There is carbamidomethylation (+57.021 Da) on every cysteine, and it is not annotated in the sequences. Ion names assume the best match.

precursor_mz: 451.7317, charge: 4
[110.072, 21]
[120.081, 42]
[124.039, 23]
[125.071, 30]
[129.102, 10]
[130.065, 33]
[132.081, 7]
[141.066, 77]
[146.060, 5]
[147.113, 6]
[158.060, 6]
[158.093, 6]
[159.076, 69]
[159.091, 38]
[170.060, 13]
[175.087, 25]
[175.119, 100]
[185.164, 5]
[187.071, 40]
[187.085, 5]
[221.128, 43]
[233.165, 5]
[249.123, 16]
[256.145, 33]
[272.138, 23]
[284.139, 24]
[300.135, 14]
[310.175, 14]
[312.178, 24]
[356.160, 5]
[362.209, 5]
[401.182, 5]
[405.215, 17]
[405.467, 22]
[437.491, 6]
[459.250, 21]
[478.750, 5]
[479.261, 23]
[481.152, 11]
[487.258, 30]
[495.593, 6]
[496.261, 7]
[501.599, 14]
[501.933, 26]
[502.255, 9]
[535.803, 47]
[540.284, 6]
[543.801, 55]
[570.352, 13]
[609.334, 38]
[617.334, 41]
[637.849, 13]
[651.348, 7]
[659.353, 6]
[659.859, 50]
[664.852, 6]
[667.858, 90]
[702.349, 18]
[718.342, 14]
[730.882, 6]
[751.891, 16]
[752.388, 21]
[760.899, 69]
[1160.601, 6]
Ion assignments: 187.071 is b2 | 751.891 is b13 2+ | 159.076 is a2 | 120.081 is immonium F | 159.091 is immonium W | 752.388 is b13 2+ 13C
Peptide call: GEPWTFLVRESLSQPG at M+1
How sure: 0.55
Lower-ranked matches: GEPWTFLVRESLSQ[Deamidated]PG (prob. 0.05)
Precursor neutral mass: 1802.898 Da (M+1 peak)

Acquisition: Derived from Homo sapiens. Fragmented using HCD.